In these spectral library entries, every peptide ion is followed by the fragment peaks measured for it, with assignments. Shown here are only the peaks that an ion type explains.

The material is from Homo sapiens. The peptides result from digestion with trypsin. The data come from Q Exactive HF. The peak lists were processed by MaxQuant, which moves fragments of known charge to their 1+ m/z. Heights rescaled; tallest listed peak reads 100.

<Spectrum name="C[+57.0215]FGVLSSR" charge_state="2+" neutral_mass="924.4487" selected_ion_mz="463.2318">
<mass_to_charge>618.3568 280.1112 365.1275 765.4254 133.0430 349.1827 129.1023 561.3351 120.0810 308.1060 175.1189 201.1234 600.3466 158.0923 262.1508 157.0972 332.1564 601.3303 245.1243 173.1285 112.0872 444.2572 445.2411</mass_to_charge>
<intensity>100 66 22 18 15 13 12 11 9 8 8 4 3 3 3 3 2 2 2 1 1 1 1</intensity>
<ion>"y6" "a2" "b3" "y7" "a1" "y3" "int. GV-CO" "y5" "imm(F)" "b2" "y1" "int. LS" "y6-H2O" "y1-NH3" "y2" "int. GV" "y3-NH3" "y6-NH3" "y2-NH3" "int. LS-CO" "imm(R-NH3)" "y4-H2O" "y4-NH3"</ion>
</Spectrum>
Posterior probability: 99%

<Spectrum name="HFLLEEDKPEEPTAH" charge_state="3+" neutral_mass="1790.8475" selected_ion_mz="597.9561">
<mass_to_charge>110.0715 780.3516 156.0767 285.1343 1791.8538 257.1396 425.2141 884.4143 380.2079 398.2183 356.1448 227.1136 1507.7275 640.3453 511.3025 625.2825 120.0809 1654.7926 769.3867 227.1026 199.1077 1394.6421 908.4471 536.2477 215.1388 244.1291 1281.5574 261.1596 233.1647 554.2578 683.2986 1023.4727 181.0970 243.1338 1636.7845 866.4022</mass_to_charge>
<intensity>100 94 85 58 39 37 33 25 25 19 17 16 16 15 13 12 11 11 11 10 9 9 8 8 8 8 8 7 7 6 6 6 6 6 5 5</intensity>
<ion>"imm(H)" "y7" "y1" "b2" "precursor" "a2" "y4" "b7" "b3-H2O" "b3" "int. PEE" "y2" "y13" "b5" "b4" "int. PEEPTA" "imm(F)" "y14" "b6" "int. PE" "int. PT" "y12" "y8" "y5-H2O" "int. LE-CO" "int. DK" "y11" "int. FL" "int. FL-CO" "y5" "y6" "y9" "int. PT-H2O" "int. LE" "b14" "b7-H2O"</ion>
</Spectrum>
Posterior probability: 99%

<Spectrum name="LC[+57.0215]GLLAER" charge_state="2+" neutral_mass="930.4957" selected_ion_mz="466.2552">
<mass_to_charge>658.3879 818.4186 488.2824 175.1188 331.1431 274.1217 375.1982 601.3658 246.1266 400.7076 133.0430 641.3610 304.1613 358.1713 303.1482 102.0553 284.1964 218.0592</mass_to_charge>
<intensity>100 47 24 12 12 12 12 11 6 4 3 3 3 3 3 3 2 2</intensity>
<ion>"y6" "y7" "y4" "y1" "b3" "b2" "y3" "y5" "a2" "y7-H2O²⁺" "imm(C(cam))" "y6-NH3" "y2" "y3-NH3" "a3" "imm(E)" "int. GLL" "int. C[+57.0215]G"</ion>
</Spectrum>
Posterior probability: 99%